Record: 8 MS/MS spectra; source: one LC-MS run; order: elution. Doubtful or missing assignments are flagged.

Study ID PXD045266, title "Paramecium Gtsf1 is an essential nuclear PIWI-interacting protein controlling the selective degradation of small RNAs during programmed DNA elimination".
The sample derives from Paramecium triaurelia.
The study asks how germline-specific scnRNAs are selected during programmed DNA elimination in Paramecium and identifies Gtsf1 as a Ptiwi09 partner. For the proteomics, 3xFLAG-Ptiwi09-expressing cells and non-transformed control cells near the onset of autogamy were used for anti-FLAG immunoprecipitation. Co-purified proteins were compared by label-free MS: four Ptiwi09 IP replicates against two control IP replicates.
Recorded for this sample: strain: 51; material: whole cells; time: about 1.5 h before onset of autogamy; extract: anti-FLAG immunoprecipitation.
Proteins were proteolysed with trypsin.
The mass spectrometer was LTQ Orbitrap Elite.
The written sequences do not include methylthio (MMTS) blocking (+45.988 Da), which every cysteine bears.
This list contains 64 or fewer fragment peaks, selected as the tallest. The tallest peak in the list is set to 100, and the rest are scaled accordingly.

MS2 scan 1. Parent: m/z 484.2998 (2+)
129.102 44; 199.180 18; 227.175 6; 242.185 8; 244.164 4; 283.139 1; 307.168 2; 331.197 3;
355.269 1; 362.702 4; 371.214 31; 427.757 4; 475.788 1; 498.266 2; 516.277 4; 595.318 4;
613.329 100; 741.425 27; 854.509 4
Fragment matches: y5 at 613.329 | y5 2+ at 307.168 | y6 +K at 741.425 | y6 2+ at 371.214 | y7 +I at 854.509 | y7 2+ at 427.757 | b2 +II at 227.175 | b3 +K at 355.269 | y1-H2O at 129.102 | y2-H2O at 242.185 | y5-H2O at 595.318 | y6-NH3 2+ at 362.702 | a2 at 199.180 | precursor-NH3 2+ at 475.788
Best candidate: IIKHSELK (45%) or KILESLHK (5%) or another sequence or form (50%)
More than one peptide fits the precursor and some of the fragments.
Precursor neutral mass: 966.585 Da

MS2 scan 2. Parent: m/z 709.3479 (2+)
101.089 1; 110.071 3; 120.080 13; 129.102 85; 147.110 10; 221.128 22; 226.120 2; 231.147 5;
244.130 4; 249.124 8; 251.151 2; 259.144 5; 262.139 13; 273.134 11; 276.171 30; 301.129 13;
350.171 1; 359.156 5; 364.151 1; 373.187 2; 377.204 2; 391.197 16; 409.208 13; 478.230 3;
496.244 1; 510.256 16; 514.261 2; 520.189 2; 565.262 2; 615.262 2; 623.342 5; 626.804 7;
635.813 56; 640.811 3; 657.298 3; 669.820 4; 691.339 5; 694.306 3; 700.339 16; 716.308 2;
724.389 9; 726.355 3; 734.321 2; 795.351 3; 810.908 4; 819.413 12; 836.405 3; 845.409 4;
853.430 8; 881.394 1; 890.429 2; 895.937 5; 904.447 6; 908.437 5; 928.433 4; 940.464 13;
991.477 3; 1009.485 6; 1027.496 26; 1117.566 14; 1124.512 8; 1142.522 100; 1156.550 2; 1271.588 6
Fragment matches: none made
Best candidate: no reliable match
Precursor neutral mass: 1416.681 Da

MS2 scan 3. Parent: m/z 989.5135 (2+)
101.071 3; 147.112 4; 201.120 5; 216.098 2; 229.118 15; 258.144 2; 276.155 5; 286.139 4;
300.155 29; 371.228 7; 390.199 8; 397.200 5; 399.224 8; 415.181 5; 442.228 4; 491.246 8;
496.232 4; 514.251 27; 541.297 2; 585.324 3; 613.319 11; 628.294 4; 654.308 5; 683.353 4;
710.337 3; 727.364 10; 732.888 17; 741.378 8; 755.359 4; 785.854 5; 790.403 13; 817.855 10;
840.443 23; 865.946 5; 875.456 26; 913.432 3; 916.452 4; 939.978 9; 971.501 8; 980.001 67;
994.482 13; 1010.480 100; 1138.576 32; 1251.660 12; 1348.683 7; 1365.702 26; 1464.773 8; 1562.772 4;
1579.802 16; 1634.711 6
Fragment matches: none made
Best candidate: unassigned
Precursor neutral mass: 1977.012 Da

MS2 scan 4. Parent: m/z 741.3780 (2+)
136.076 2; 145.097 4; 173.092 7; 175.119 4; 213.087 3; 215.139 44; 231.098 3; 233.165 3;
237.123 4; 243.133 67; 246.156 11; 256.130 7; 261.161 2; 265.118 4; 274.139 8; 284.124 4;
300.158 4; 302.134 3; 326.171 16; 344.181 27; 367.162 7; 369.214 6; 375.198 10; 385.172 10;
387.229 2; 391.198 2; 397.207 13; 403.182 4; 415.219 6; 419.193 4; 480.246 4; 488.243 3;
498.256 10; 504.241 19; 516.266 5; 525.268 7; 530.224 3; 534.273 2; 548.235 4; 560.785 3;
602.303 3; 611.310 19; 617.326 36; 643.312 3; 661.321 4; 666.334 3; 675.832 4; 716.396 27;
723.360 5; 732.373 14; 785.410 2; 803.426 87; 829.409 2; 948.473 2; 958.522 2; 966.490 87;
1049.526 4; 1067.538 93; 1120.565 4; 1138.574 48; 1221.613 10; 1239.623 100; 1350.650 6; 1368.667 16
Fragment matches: y1 +R at 175.119 | y3 +E(+14.02)G at 375.198 | y4 +E at 504.241 | y5 +L at 617.326 | y6 +V at 716.396 | y7 +S at 803.426 | y8 +Y at 966.490 | y9 +T at 1067.538 | y9 2+ at 534.273 | y10 +A at 1138.574 | y11 +T at 1239.623 | y12 +E at 1368.667 | b2 +IE at 243.133 | b3 +T at 344.181 | b4 +A at 415.219 | b5 +T at 516.266 | y7-H2O at 785.410 | y8-H2O at 948.473 | y9-H2O at 1049.526 | y9-H2O 2+ at 525.268 | y10-H2O at 1120.565 | y10-H2O 2+ at 560.785 | y11-H2O at 1221.613 | y11-H2O 2+ at 611.310 | y12-H2O at 1350.650 | y12-H2O 2+ at 675.832 | b3-H2O at 326.171 | b4-H2O at 397.207 | b5-H2O at 498.256 | b6-H2O at 661.321 | a2 at 215.139 | precursor-H2O 2+ at 732.373 | int. TA-CO at 145.097 | int. TA at 173.092 | int. ET-H2O at 213.087 | int. ET at 231.098 | int. TY-CO at 237.123 | int. TAT-H2O at 256.130 | int. TY at 265.118 | int. TAT at 274.139 | int. ETA-H2O at 284.124 | int. ETA at 302.134 | int. ETAT at 403.182 | Imm-Y at 136.076
Best candidate: IETATYSVLEE(+14.02)GR (75%) or IETATYSVLEEGR(+14.02) (5%) or another sequence or form (20%)
Localization is not certain.
Precursor neutral mass: 1480.741 Da

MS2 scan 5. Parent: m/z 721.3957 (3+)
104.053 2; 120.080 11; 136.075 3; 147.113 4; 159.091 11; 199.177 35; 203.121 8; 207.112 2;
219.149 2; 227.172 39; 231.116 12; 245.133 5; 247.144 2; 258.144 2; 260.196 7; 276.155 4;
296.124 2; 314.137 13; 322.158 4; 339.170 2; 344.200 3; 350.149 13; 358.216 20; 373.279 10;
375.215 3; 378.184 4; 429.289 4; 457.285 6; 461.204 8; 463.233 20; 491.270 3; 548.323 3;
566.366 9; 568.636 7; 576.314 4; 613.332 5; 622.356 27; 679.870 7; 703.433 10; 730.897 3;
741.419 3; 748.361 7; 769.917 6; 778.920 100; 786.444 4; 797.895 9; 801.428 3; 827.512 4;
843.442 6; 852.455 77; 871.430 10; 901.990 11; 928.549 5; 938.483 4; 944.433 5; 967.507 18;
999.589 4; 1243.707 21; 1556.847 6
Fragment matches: y1 +K at 147.113 | y2 +E at 276.155 | y8 at 928.549 | y9 +A at 999.589 | y11 +PF at 1243.707 | y11 2+ at 622.356 | y12 2+ +D at 679.870 | y14 +PT at 1556.847 | y14 2+ at 778.920 | y15 2+ +F at 852.455 | y16 2+ +V at 901.990 | y17 2+ +M at 967.507 | b2 +LI at 227.172 | b3 +M at 358.216 | b4 +V at 457.285 | y2-H2O at 258.144 | y14-H2O 2+ at 769.917 | y15-H2O 2+ at 843.442 | a4 at 429.289 | int. MV-CO at 203.121 | int. VF-CO at 219.149 | int. MV at 231.116 | int. IM at 245.133 | int. VF at 247.144 | int. PTD-H2O at 296.124 | int. PTD at 314.137 | int. IMV at 344.200 | int. MVF at 378.184 | int. FPTD at 461.204 | int. IMVF at 491.270 | Imm-M at 104.053 | Imm-F at 120.080
Best candidate: LIMVFPTDPFATKPQVVEK with an M+2 precursor (90%)
Monoisotopic mass: 2159.1700 Da; Share of listed intensity explained: 69%; Precursor neutral mass: 2161.165 Da (M+2 peak)

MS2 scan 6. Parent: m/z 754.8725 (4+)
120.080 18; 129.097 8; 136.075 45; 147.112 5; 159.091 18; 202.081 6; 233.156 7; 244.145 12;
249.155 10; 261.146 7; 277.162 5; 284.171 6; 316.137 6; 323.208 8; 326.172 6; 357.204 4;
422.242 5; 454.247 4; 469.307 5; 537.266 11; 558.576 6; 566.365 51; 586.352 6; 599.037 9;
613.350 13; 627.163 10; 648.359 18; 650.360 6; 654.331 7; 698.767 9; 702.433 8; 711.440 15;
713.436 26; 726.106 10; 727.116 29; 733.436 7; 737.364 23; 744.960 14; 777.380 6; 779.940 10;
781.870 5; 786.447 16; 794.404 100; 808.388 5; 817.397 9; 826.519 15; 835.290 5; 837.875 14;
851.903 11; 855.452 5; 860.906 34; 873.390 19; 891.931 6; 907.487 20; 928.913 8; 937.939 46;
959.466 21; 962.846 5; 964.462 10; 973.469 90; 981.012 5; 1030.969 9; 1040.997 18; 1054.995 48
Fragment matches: y1 +K at 147.112 | y3 +QF at 422.242 | y4 +D at 537.266 | y5 +I at 650.360 | y7 +GS at 794.404 | y8 +I at 907.487 | y8 2+ at 454.247 | b14 2+ at 781.870 | b15 2+ +A at 817.397 | b16 2+ +S at 860.906 | b18 2+ +PG at 937.939 | b19 2+ +A at 973.469 | b20 2+ +Y at 1054.995 | y7-NH3 at 777.380 | b15-H2O 2+ at 808.388 | b16-H2O 2+ at 851.903 | b19-H2O 2+ at 964.462 | Imm-F at 120.080 | Imm-Y at 136.075
Best candidate: YPAFNGQFQSVVHSASPGAYIGSIDQFK with an M+1 precursor (90%)
Monoisotopic mass: 3014.4563 Da; Share of listed intensity explained: 48%; Precursor neutral mass: 3015.461 Da (M+1 peak)

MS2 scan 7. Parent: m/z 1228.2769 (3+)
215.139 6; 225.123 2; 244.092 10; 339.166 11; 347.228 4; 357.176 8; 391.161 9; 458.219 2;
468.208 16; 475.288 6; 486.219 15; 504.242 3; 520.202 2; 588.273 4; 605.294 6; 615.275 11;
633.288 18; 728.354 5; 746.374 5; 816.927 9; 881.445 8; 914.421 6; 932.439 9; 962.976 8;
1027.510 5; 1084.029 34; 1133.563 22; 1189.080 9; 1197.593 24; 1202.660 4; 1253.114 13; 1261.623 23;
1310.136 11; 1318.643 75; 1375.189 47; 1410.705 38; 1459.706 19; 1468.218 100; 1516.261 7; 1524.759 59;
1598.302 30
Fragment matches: y3 +SLK at 347.228 | y4 +Q at 475.288 | y10 at 1202.660 | y14 2+ at 816.927 | y15 2+ +E at 881.445 | y16 2+ +Y at 962.976 | y18 2+ +NQ at 1084.029 | y19 2+ +V at 1133.563 | y20 2+ +Q at 1197.593 | y21 2+ +Q at 1261.623 | y22 2+ +N at 1318.643 | y23 2+ +L at 1375.189 | y24 2+ +A at 1410.705 | y25 2+ +D at 1468.218 | y26 2+ +I at 1524.759 | y27 2+ +F at 1598.302 | b3 +ELN at 357.176 | b4 +E at 486.219 | b5 +F at 633.288 | b6 +I at 746.374 | b8 +DA at 932.439 | y20-NH3 2+ at 1189.080 | y21-NH3 2+ at 1253.114 | y22-NH3 2+ at 1310.136 | y25-NH3 2+ at 1459.706 | b2-H2O at 225.123 | b3-H2O at 339.166 | b4-H2O at 468.208 | b5-H2O at 615.275 | b6-H2O at 728.354 | b8-H2O at 914.421 | b9-H2O at 1027.510 | a2 at 215.139 | a5 at 605.294 | int. NE at 244.092 | int. NEF at 391.161 | int. LNEF at 504.242
Best candidate: ELNEFIDALNQQVNQYESSQQEIKDEIQSLK with an M+2 precursor (99%)
Monoisotopic mass: 3679.7853 Da; Share of listed intensity explained: 98%; Precursor neutral mass: 3681.809 Da (M+2 peak)

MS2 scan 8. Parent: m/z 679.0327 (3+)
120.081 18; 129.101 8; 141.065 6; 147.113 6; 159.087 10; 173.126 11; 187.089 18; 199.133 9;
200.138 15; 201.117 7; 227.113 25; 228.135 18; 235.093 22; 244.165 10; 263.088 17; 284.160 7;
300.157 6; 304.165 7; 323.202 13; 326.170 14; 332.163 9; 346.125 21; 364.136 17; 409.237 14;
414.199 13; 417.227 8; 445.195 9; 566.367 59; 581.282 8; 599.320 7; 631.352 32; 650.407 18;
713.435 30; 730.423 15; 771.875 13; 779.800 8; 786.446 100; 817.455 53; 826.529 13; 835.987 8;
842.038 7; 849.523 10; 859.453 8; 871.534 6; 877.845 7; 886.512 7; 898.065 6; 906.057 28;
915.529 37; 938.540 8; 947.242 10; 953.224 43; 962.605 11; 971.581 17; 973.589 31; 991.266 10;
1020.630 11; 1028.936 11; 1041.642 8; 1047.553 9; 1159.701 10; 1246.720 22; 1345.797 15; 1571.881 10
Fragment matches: y1 +K at 147.113 | y6 at 631.352 | y7 +V at 730.423 | y8 +S at 817.455 | y8 2+ at 409.237 | y10 +MV at 1047.553 | b2 +QV at 228.135 | b7 at 859.453 | y1-H2O at 129.101 | b3-H2O at 323.202 | a2 at 200.138
Best candidate: QVIRSQM(+15.99)QMVSVGNKGQK with an M+1 precursor (65%) or another sequence or form (35%)
Precursor neutral mass: 2034.076 Da (M+1 peak)